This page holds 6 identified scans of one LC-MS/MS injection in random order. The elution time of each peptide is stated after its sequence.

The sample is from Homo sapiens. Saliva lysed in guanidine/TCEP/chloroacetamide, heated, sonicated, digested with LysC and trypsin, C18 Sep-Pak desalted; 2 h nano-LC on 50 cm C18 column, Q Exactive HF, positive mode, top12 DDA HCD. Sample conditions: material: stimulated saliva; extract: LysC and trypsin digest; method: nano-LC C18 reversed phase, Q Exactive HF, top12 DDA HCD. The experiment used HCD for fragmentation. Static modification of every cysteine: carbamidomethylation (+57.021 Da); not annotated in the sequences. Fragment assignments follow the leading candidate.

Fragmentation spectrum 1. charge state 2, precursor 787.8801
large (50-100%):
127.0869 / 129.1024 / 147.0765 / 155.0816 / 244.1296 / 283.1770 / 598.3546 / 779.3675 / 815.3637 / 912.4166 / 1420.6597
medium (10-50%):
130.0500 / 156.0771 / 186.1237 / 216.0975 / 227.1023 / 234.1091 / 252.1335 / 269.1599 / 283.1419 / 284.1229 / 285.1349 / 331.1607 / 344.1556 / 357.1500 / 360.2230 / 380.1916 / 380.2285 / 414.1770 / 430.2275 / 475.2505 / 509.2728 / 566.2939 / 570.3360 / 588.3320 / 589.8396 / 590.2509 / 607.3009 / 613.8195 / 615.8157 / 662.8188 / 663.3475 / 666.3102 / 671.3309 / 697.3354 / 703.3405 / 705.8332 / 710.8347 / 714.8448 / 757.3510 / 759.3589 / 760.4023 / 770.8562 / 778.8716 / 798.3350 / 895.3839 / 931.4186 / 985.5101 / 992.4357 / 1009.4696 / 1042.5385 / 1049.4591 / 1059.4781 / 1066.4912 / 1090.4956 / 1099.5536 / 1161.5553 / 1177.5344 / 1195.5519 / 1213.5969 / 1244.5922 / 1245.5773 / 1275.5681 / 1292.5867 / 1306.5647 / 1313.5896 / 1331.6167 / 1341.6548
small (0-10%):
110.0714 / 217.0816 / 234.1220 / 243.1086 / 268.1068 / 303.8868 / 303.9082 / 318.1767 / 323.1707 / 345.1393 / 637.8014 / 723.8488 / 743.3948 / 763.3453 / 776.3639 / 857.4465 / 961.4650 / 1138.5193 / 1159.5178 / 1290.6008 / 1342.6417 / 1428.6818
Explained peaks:
- y1 +Q, 147.08
- y2 +S, 234.11
- y6, 590.25
- y8 +PQ, 815.36
- y9 +P, 912.42
- y10 +P, 1009.47
- y11 +G, 1066.49
- y13 +PE, 1292.59
- b2 +PG, 155.08
- b3 +K, 283.18
- b4 +P, 380.23
- b5 +E, 509.27
- b6 +G, 566.29
- b7 +P, 663.35
- b8 +P, 760.40
- b9 +P, 857.45
- b10 +Q, 985.51
- b11 +G, 1042.54
- b12 +G, 1099.55
- b13 +N, 1213.60
- b13 2+, 607.30
- b14 +Q, 1341.65
- b14 2+, 671.33
- b15 +S, 1428.68
- b15 2+, 714.84
- y1-NH3, 130.05
- y2-H2O, 216.10
- y2-NH3, 217.08
- y3-H2O, 344.16
- y3-NH3, 345.14
- y8-NH3, 798.34
- y9-NH3, 895.38
- y10-NH3, 992.44
- y11-NH3, 1049.46
- y12-H2O, 1177.53
- y13-NH3, 1275.57
- b14-NH3 2+, 662.82
- a2, 127.09
- precursor-H2O 2+, 778.87
- precursor-NH3 2+, 779.37
- internal-GK, 186.12
- internal-PE, 227.10
- internal-NQ, 243.11
- internal-GPP, 252.13
- internal-PQG, 283.14
- internal-PEG, 284.12
- internal-PPQ, 323.17
- internal-QGGN, 357.15
- internal-PPQG, 380.19
Best hit: PGKPEGPPPQGGNQSQ (99%)
Eluted at 28.0 min

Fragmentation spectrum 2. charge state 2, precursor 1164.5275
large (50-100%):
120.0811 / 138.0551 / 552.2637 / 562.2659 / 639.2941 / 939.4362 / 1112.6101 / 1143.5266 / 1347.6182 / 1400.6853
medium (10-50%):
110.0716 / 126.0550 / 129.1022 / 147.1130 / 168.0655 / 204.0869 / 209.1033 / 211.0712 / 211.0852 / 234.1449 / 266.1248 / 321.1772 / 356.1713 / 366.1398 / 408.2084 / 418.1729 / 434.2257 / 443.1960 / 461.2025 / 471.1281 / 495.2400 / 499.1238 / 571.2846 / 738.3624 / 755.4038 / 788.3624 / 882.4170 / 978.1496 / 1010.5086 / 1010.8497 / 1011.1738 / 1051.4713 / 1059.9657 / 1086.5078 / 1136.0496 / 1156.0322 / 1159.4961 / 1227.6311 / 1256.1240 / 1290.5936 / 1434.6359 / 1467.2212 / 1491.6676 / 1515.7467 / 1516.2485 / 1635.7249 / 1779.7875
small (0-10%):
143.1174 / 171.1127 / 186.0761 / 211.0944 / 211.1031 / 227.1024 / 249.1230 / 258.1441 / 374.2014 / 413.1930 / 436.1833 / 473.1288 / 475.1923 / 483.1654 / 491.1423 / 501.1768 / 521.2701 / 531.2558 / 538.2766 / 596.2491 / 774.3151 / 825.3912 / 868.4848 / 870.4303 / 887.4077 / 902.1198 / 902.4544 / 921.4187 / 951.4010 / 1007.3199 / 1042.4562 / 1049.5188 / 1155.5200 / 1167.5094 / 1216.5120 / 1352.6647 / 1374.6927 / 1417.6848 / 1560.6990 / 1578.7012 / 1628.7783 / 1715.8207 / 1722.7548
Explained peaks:
- y1 +K, 147.11
- y2 +S, 234.14
- y3 +S, 321.18
- y4 +S, 408.21
- y5 +S, 495.24
- y6 +G, 552.26
- y7 +S, 639.29
- y8 +V, 738.36
- y9 +S, 825.39
- y10 +G, 882.42
- y11 +G, 939.44
- y12 +F, 1086.51
- y13 +G, 1143.53
- y14 +F, 1290.59
- y15 +G, 1347.62
- y16 +S, 1434.64
- y17 +G, 1491.67
- y18 +S, 1578.70
- y19 +G, 1635.72
- y20 +S, 1722.75
- y21 +G, 1779.79
- b2 +GL, 171.11
- b3 +S, 258.14
- y1-H2O, 129.10
- y11-H2O, 921.42
- y18-H2O, 1560.70
- b6-H2O, 531.26
- b14-H2O, 1167.51
- a2, 143.12
- precursor-H2O 2+, 1155.52
- immonium F, 120.08
Best hit: GLSSGFGSGSGSGFGFGGSVSGSSSSK (99%)
Eluted at 113.8 min

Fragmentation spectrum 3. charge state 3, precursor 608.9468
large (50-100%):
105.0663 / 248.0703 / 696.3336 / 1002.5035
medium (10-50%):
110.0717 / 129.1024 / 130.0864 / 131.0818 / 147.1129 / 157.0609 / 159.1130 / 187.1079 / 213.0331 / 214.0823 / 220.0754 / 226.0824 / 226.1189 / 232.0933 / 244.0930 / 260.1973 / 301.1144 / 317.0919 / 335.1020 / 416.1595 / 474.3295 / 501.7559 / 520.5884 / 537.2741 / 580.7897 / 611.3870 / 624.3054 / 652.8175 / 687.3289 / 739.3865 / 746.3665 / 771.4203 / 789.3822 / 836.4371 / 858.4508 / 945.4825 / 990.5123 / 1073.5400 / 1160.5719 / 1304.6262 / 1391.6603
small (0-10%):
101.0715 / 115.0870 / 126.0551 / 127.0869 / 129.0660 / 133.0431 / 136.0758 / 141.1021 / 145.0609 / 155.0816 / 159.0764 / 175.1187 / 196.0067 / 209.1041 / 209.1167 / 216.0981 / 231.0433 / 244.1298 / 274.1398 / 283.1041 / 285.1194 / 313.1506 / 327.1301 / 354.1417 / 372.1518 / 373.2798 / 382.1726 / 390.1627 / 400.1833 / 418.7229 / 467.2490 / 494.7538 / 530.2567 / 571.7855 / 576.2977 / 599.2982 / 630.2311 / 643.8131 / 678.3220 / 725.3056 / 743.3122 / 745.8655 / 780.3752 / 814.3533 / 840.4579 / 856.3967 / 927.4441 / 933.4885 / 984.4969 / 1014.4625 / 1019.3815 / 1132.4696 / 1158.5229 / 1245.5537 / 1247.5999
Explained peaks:
- y1 +K, 147.11
- y2 +L, 260.20
- y3 +I, 373.28
- y4 +T, 474.33
- y5 +H, 611.39
- y6 +C, 771.42
- y7 +S, 858.45
- y8 +S, 945.48
- y9 +G, 1002.50
- y9 2+, 501.76
- y10 +A, 1073.54
- y10 2+, 537.27
- y11 +S, 1160.57
- y11 2+, 580.79
- y12 +S, 1247.60
- y12 2+, 624.31
- y13 +G, 1304.63
- y13 2+, 652.82
- y14 +S, 1391.66
- y14 2+, 696.33
- y15 2+ +V, 745.87
- y16 2+ +S, 789.38
- b2 +SC, 248.07
- b3 +S, 335.10
- y1-H2O, 129.10
- y1-NH3, 130.09
- y9-H2O, 984.50
- y11-H2O 2+, 571.79
- y13-H2O 2+, 643.81
- y14-H2O 2+, 687.33
- y16-H2O 2+, 780.38
- b3-H2O, 317.09
- b4-H2O, 416.16
- a2, 220.08
- internal-AG-CO, 101.07
- internal-AG, 129.07
- internal-SA-CO, 131.08
- internal-SG, 145.06
- internal-SA, 159.08
- internal-SV-CO, 159.11
- internal-SV, 187.11
- internal-SGS-H2O, 214.08
- internal-SAG, 216.10
- internal-VSG-H2O, 226.12
- internal-SGS, 232.09
- internal-VSG, 244.13
- internal-SVS, 274.14
- immonium H, 110.07
- immonium C(cam), 133.04
- y15 2+ isotope, 746.37
Best hit: SCSVSGSSAGSSCHTILK (99%)
Eluted at 48.7 min

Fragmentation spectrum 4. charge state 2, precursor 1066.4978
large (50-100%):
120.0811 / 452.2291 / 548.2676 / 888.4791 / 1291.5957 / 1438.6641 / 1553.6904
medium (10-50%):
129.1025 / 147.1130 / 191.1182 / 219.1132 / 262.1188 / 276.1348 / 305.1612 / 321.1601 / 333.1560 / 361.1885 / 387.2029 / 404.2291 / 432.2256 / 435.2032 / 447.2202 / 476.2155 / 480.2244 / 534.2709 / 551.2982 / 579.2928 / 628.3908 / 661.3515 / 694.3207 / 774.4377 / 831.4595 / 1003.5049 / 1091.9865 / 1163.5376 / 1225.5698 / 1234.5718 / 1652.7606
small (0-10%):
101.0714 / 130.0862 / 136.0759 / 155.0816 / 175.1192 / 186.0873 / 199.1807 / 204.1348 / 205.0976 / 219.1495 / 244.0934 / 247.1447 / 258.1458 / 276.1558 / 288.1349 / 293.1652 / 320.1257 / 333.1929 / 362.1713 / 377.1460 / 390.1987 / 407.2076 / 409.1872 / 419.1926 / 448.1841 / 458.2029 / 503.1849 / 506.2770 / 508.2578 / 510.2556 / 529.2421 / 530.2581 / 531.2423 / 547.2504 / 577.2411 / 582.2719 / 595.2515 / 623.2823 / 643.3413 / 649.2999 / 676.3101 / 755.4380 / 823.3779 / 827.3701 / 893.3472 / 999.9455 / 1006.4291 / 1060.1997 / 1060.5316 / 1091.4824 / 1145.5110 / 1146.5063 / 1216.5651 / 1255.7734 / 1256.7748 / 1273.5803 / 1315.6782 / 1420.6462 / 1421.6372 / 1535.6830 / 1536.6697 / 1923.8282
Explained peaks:
- y1 +K, 147.11
- y2 +E, 276.16
- y3 +N, 390.20
- y4 +G, 447.22
- y5 +T, 548.27
- y6 +L, 661.35
- y7 +L, 774.44
- y8 +G, 831.46
- y9 +G, 888.48
- y10 +D, 1003.50
- y11 +C, 1163.54
- y11 2+, 582.27
- y12 +A, 1234.57
- y13 +G, 1291.60
- y14 +F, 1438.66
- y15 +D, 1553.69
- y16 +V, 1652.76
- b2 +FA, 219.11
- b3 +G, 276.13
- b4 +G, 333.16
- b5 +F, 480.22
- b6 +V, 579.29
- b7 +D, 694.32
- y1-H2O, 129.10
- y1-NH3, 130.09
- y2-H2O, 258.15
- y5-H2O, 530.26
- y5-NH3, 531.24
- y6-H2O, 643.34
- y11-NH3, 1146.51
- y12-H2O, 1216.57
- y13-H2O, 1273.58
- y14-H2O, 1420.65
- y14-NH3, 1421.64
- y15-H2O, 1535.68
- y15-NH3, 1536.67
- b7-H2O, 676.31
- b8-H2O, 823.38
- a2, 191.12
- a4, 305.16
- a5, 452.23
- a6, 551.30
- internal-AGG, 186.09
- internal-GF, 205.10
- internal-FV-CO, 219.15
- internal-NE, 244.09
- internal-FV, 247.14
- internal-GGF, 262.12
- internal-DFG, 320.13
- internal-GGFV, 361.19
- internal-FVD, 362.17
- internal-GFVD, 419.19
- immonium F, 120.08
Best hit: FAGGFVDFGACDGGLLTGNEK (99%)
Eluted at 135.9 min

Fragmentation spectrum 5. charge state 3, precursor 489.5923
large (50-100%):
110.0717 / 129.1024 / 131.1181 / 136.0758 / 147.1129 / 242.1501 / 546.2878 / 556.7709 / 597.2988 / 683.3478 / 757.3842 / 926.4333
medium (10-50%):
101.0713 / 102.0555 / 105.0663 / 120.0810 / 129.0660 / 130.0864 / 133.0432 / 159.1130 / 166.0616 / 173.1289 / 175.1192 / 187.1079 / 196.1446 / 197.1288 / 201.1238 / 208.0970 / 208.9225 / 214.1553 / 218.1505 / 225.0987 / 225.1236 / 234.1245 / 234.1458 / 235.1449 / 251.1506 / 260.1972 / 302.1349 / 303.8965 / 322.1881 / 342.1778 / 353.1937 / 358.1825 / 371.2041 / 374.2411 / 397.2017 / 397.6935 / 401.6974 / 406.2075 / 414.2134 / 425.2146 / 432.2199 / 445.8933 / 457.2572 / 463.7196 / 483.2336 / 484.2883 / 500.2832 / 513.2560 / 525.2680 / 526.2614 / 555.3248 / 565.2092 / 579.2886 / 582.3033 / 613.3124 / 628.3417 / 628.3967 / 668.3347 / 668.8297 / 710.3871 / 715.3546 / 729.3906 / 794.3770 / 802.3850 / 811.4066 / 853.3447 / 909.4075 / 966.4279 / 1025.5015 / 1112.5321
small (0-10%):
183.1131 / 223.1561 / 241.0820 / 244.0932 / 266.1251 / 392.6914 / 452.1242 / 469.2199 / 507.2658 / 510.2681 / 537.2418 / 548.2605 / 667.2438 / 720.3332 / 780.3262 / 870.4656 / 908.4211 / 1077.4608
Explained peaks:
- y1 +K, 147.11
- y2 +L, 260.20
- y3 +N, 374.24
- y5 +GD, 546.29
- y6 +H, 683.35
- y6 2+, 342.18
- y7 +Q, 811.41
- y7 2+, 406.21
- y8 +D, 926.43
- y8 2+, 463.72
- y9 +V, 1025.50
- y9 2+, 513.26
- y10 +S, 1112.53
- y10 2+, 556.77
- y11 2+ +I, 613.31
- b2 +LQ, 242.15
- y1-H2O, 129.10
- y1-NH3, 130.09
- y7-NH3, 794.38
- y7-H2O 2+, 397.20
- y7-NH3 2+, 397.69
- y8-H2O, 908.42
- y8-NH3, 909.41
- y10-NH3 2+, 548.26
- y12-H2O 2+, 668.33
- y12-NH3 2+, 668.83
- b2-NH3, 225.12
- a2, 214.16
- internal-SVD, 302.13
- immonium Q, 101.07
- immonium H, 110.07
Best hit: LQISVDQHGDNLK (99%)
Eluted at 72.9 min

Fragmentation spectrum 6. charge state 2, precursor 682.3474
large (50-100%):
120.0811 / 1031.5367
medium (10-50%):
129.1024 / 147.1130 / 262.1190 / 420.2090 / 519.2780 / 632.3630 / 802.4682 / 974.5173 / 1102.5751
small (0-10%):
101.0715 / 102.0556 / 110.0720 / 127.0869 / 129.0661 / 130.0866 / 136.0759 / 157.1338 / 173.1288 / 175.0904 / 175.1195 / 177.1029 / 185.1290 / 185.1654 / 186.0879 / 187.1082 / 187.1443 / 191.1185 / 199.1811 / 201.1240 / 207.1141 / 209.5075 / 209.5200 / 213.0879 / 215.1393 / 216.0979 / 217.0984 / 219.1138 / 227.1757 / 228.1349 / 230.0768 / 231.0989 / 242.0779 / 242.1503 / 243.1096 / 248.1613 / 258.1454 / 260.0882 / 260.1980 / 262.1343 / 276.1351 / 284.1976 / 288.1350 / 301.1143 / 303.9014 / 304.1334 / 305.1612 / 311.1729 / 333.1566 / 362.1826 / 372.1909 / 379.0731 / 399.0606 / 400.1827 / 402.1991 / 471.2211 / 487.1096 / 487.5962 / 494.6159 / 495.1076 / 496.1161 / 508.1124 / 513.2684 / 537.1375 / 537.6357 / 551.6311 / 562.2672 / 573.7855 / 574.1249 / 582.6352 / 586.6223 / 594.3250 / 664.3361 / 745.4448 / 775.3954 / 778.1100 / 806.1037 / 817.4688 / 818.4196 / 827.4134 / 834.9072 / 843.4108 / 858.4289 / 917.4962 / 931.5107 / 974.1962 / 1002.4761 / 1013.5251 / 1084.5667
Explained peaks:
- y1 +K, 147.11
- y4 +GSE, 420.21
- y5 +V, 519.28
- y6 +L, 632.36
- y7 +L, 745.44
- y8 +G, 802.47
- y9 +D, 917.50
- y10 +G, 974.52
- y11 +G, 1031.54
- y12 +A, 1102.58
- b3 +GGF, 262.12
- b4 +A, 333.16
- y1-H2O, 129.10
- y1-NH3, 130.09
- y2-H2O, 258.15
- y4-H2O, 402.20
- y11-H2O, 1013.53
- y12-H2O, 1084.57
- b10-H2O, 827.41
- a4, 305.16
- internal-AG-CO, 101.07
- internal-AG, 129.07
- internal-AGG, 186.09
- internal-FA-CO, 191.12
- internal-LL-CO, 199.18
- internal-FA, 219.11
- internal-LL, 227.18
- internal-GGD, 230.08
- internal-GFA, 276.14
- internal-GLL, 284.20
- internal-AGGD, 301.11
- immonium E, 102.06
- immonium F, 120.08
Best hit: GGFAGGDGLLVGSEK (99%)
Eluted at 101.8 min